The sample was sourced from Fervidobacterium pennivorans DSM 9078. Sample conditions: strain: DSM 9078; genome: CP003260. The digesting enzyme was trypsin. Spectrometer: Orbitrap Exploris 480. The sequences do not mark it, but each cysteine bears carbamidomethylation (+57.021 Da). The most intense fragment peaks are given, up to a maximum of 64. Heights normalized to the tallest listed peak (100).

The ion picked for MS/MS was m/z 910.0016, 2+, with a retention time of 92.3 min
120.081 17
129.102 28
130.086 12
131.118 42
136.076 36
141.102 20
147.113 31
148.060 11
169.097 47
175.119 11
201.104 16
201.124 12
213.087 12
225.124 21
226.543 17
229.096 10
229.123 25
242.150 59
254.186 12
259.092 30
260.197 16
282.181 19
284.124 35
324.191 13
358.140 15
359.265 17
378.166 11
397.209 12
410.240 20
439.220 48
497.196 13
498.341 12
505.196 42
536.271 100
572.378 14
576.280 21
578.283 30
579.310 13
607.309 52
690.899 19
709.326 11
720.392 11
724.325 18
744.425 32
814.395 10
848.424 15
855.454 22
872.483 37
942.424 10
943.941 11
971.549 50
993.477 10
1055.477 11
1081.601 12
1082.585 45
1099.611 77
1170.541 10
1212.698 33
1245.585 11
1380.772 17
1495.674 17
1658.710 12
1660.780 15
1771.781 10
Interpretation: (-17.03)-QVIDPAIQVQGDNVVIK
Match probability: 0.98
Modified residues: cyclisation to pyroglutamate on the N-terminus
Chemical formula: C81H135N21O26
Theoretical neutral mass: 1817.9887 Da
Error: -0.0 ppm
Fragment matches: 129.102 y1-H2O, 130.086 y1-NH3, 141.102 PA-CO internal, 147.113 y1, 169.097 PA internal, 213.087 DP internal, 242.150 IQ internal, 260.197 y2, 282.181 PAI internal, 284.124 DPA internal, 324.191 b3, 359.265 y3, 397.209 IDPA internal, 410.240 PAIQ internal, 439.220 b4, 536.271 b5, 572.378 y5, 579.310 a6, 607.309 b6, 690.899 y13^2, 720.392 b7, 744.425 y7, 855.454 y8-NH3, 872.483 y8, 971.549 y9, 1081.601 y10-H2O, 1082.585 y10-NH3, 1099.611 y10, 1212.698 y11, 1380.772 y13